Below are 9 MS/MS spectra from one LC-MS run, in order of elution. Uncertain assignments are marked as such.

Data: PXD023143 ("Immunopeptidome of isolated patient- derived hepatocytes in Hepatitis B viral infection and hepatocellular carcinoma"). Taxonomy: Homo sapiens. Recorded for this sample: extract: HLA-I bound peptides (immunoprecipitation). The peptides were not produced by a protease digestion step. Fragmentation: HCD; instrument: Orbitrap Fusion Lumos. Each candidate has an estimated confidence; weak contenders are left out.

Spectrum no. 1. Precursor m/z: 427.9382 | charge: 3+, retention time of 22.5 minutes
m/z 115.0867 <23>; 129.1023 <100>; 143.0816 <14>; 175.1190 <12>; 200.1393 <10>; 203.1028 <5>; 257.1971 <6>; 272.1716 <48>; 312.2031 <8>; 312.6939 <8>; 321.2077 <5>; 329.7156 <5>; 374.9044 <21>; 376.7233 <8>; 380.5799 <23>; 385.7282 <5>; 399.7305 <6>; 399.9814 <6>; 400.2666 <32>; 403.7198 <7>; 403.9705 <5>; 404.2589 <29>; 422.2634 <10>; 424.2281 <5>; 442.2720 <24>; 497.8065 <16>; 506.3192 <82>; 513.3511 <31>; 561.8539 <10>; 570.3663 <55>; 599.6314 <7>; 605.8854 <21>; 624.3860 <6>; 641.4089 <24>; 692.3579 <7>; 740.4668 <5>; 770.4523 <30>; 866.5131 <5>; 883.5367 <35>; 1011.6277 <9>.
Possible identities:
* AAKKLEQLKPR	99%
Annotation: a2 115.09, b2 143.08, y1 175.12, b4++ 200.14, int. KK 257.20, y2 272.17, b7-NH3++ 376.72, y9+++ 380.58, y6++ 385.73, y3 400.27, y10+++ 404.26, precursor-NH3+++ 422.26, y7++ 442.27, y8-NH3++ 497.81, y8++ 506.32, y4 513.35, y9-NH3++ 561.85, y9++ 570.37, y10++ 605.89, y5-NH3 624.39, y6 770.45, y7-NH3 866.51, y7 883.54, y8 1011.63

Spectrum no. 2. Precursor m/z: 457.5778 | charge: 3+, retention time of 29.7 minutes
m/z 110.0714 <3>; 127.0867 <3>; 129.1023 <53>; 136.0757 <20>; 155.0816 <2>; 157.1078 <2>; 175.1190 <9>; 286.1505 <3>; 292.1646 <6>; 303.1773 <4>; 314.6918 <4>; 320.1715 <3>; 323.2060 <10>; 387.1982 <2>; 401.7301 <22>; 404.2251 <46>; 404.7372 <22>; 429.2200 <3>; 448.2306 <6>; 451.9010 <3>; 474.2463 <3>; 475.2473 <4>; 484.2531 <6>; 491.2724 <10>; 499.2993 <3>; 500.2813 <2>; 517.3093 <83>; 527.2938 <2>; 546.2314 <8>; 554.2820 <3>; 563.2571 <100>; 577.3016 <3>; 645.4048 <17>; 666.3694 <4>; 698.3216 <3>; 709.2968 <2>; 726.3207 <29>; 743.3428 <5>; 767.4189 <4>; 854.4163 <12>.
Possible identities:
* RYQDYKITQR	99%
Annotation: imm Y 136.08, y1-H2O 157.11, y1 175.12, y2-NH3 286.15, int. YK 292.16, y2 303.18, y5-NH3++ 314.69, b2 320.17, y5++ 323.21, y3-NH3 387.20, y3 404.23, y6++ 404.74, b3 448.23, precursor-NH3+++ 451.90, b7-H2O++ 475.25, b7++ 484.25, y4-H2O 499.30, y4-NH3 500.28, y4 517.31, b4-NH3 546.23, b4 563.26, y5 645.40, a5 698.32, b5-NH3 709.30, b5 726.32, b6 854.42

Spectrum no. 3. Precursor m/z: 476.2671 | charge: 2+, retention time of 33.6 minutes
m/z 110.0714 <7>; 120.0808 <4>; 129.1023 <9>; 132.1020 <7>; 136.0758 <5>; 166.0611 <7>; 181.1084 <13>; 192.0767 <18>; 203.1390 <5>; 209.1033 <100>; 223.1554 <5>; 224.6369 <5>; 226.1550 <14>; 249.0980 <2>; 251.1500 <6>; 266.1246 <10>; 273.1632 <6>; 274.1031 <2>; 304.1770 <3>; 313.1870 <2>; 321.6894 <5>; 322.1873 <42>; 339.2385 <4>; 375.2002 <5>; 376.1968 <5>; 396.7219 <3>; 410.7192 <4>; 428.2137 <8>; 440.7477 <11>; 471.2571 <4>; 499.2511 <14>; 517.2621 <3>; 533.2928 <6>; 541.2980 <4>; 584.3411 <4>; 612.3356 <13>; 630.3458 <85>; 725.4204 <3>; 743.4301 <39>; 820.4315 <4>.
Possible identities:
* AHIPKSDAL	99%
Annotation: imm H 110.07, y1 132.10, a2 181.11, y2 203.14, b2 209.10, int. HI-CO 223.16, int. PK 226.16, int. HI 251.15, int. SDA 274.10, b3-H2O 304.18, int. PKS 313.19, b3 322.19, int. IPK 339.24, b7++ 375.20, b8++ 410.72, int. PKSD 428.21, y8++ 440.75, int. PKSDA 499.25, y5 533.29, y6-H2O 612.34, y6 630.35, y7-H2O 725.42, y7 743.43, b8 820.43

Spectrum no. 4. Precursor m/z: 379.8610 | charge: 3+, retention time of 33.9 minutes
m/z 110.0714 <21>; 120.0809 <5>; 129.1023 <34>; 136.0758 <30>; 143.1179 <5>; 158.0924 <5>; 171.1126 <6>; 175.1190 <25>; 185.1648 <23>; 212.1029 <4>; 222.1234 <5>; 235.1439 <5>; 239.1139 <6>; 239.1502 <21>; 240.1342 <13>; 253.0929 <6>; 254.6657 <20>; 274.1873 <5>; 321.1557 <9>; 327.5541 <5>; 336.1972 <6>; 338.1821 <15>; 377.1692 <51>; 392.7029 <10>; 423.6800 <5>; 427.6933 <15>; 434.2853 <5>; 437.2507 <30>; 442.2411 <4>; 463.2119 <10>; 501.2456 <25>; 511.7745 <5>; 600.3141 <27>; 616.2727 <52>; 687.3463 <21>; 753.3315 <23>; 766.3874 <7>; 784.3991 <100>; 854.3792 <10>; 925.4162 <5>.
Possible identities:
* LVATHDYYR	99%
Annotation: imm H 110.07, imm Y 136.08, int. VA-CO 143.12, y1-NH3 158.09, int. VA 171.11, y1 175.12, a2 185.16, int. TH 239.11, int. HD 253.09, y2-NH3 321.16, y2 338.18, y5++ 377.17, y6++ 427.69, y7++ 463.21, y3 501.25, y4 616.27, y5 753.33, y6 854.38, y7 925.42

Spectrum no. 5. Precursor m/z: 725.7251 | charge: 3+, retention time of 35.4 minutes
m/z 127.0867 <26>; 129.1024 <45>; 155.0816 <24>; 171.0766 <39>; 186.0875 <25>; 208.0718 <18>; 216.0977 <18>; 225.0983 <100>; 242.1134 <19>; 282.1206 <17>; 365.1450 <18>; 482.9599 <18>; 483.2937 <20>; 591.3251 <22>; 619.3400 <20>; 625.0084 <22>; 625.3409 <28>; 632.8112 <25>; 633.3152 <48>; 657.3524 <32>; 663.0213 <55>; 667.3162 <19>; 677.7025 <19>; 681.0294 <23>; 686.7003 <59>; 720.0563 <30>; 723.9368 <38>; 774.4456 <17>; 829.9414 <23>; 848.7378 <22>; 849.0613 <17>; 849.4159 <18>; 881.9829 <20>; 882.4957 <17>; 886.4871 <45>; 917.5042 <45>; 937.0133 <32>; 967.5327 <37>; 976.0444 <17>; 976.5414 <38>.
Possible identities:
* SHGSAQVKGHGKKVADALTNAV	90%
Annotation: int. GSA 216.10, b2 225.10, b3 282.12, b7 667.32, precursor-NH3+++ 720.06, b17++ 829.94, b18++ 886.49, b19++ 937.01, y20-NH3++ 967.53, y20++ 976.04, y20++ 13C 976.54

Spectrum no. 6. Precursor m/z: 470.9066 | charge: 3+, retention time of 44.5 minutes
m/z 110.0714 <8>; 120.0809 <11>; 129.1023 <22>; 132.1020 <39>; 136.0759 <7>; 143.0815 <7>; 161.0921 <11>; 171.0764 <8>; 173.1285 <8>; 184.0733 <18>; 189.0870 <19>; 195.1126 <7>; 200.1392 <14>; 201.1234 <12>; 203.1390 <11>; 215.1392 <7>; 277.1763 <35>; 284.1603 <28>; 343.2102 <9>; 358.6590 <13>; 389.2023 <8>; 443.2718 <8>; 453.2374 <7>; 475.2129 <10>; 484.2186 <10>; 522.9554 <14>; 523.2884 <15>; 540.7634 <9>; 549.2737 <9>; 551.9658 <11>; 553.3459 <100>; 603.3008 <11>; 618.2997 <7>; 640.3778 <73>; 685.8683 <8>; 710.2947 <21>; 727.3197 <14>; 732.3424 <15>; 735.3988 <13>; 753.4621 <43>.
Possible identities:
* M(ox)RYNEKELQAL	99%
Annotation: y1 132.10, imm Y 136.08, y2 203.14, b7-H2O++ 475.21, b7++ 484.22, b8++ 540.76, b5 710.29

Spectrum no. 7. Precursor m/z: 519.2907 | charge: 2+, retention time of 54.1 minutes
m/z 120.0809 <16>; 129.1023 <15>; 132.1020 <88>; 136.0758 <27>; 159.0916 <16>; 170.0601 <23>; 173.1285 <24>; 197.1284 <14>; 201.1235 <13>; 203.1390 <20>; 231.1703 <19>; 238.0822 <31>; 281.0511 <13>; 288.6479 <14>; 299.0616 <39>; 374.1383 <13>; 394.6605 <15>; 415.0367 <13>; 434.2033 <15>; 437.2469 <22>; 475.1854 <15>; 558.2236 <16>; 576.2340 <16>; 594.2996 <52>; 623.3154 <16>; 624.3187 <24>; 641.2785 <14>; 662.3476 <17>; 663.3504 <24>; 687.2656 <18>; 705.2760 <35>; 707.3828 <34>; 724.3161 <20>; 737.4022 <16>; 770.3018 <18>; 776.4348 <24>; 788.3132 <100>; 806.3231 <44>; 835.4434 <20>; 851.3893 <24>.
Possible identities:
* AGSIHGALQAI	65%
* HQLSQLQAL	15%
Another sequence also explains some of the peaks.
Annotation (top candidate): y1 132.10, y2 203.14, b7-H2O++ 288.65, b7 594.30, b8 707.38, b9 835.44

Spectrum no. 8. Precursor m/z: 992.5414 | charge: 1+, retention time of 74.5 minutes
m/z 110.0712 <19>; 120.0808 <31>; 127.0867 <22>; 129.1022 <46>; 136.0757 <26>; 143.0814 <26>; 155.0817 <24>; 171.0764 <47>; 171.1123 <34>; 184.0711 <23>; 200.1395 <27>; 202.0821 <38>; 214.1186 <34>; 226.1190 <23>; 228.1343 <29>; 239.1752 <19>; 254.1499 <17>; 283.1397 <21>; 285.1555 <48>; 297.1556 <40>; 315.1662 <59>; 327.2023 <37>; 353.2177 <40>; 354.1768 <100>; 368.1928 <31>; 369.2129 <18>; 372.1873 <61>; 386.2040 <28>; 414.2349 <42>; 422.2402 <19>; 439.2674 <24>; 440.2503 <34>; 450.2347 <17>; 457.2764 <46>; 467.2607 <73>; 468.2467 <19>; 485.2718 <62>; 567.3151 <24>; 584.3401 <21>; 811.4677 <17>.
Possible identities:
* NVTGIVQVY	80%
* AVNSLVNLY	5%
Another sequence also explains some of the peaks.
Annotation (top candidate): imm Y 136.08, b2 214.12, b3 315.17, int. VQV 327.20, b4-H2O 354.18, b4 372.19, a5 457.28, b5-H2O 467.26, b5-NH3 468.25, b5 485.27, b6-NH3 567.32, b6 584.34, b8 811.47

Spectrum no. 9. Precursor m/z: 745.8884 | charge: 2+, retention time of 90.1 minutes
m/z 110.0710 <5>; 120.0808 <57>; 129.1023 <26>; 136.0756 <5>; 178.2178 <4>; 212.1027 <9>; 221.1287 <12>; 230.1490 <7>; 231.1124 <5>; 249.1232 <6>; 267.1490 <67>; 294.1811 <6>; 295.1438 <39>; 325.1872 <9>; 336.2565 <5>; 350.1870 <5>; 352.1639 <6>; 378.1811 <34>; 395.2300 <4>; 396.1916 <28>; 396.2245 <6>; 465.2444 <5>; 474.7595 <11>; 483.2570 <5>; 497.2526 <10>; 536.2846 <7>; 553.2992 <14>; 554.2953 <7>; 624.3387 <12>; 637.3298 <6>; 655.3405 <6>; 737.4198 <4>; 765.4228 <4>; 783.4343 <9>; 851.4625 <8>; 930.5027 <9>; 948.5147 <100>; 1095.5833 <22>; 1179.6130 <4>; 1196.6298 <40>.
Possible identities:
* FFTFPNIASATKF	99%
Annotation: imm F 120.08, int. PN 212.10, int. FT-CO 221.13, int. TK 230.15, int. FT-H2O 231.11, int. FT 249.12, a2 267.15, y2 294.18, b2 295.14, int. PNI 325.19, b3-H2O 378.18, y3 395.23, b3 396.19, int. PNIA 396.22, y9++ 474.76, int. PNIAS 483.26, y5 553.30, int. PNIASA 554.30, y6 624.34, y7 737.42, y8 851.46, y9-H2O 930.50, y9 948.51, y10 1095.58, y11-NH3 1179.61, y11 1196.63